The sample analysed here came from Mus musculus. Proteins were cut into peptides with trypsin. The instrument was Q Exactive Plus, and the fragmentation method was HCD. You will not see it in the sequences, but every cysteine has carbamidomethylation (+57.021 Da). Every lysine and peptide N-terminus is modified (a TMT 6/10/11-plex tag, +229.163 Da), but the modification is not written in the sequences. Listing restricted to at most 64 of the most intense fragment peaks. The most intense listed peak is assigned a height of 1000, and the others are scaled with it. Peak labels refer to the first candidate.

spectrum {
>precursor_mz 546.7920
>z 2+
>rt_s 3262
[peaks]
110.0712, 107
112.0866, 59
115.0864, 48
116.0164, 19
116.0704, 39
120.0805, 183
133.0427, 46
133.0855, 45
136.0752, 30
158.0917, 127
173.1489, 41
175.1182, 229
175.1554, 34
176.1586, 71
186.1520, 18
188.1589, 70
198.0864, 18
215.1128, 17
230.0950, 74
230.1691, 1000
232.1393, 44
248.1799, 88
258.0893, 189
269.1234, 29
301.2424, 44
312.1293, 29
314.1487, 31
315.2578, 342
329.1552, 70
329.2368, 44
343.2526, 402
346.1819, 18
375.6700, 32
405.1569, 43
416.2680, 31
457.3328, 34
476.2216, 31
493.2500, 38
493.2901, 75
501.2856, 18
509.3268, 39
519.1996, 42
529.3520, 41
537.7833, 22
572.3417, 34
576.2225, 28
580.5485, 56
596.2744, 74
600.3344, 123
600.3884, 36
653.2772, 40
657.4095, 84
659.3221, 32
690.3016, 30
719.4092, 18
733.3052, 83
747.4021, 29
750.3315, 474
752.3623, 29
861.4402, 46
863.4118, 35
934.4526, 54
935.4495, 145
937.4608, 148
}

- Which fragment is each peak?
  y1+ +R: 175.12
y2+ +G: 232.14
y3+ +N: 346.18
y4+ +F: 493.25
y5+ +C: 653.28
y6+ +P: 750.33
y6++: 375.67
b1+ +L: 343.25
b3+ +PC: 600.33
b4+ +F: 747.40
b5+ +N: 861.44
y1-NH3+: 158.09
y2-NH3+: 215.11
y3-NH3+: 329.16
y4-NH3+: 476.22
y6-NH3+: 733.31
a1+: 315.26
a3+: 572.34
a4+: 719.41
precursor-H2O++: 537.78
internal PC-CO: 230.10
internal PC: 258.09
internal PCF: 405.16
internal PCFN: 519.20
internal PCFNG: 576.22
imm R-NH3: 112.09
imm F: 120.08
imm C(cam): 133.04
intact tag: 230.17

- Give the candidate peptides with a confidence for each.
  LPCFNGR
ID confidence: confident, 99%

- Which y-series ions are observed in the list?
  y1, y2, y3, y4, y5 and y6.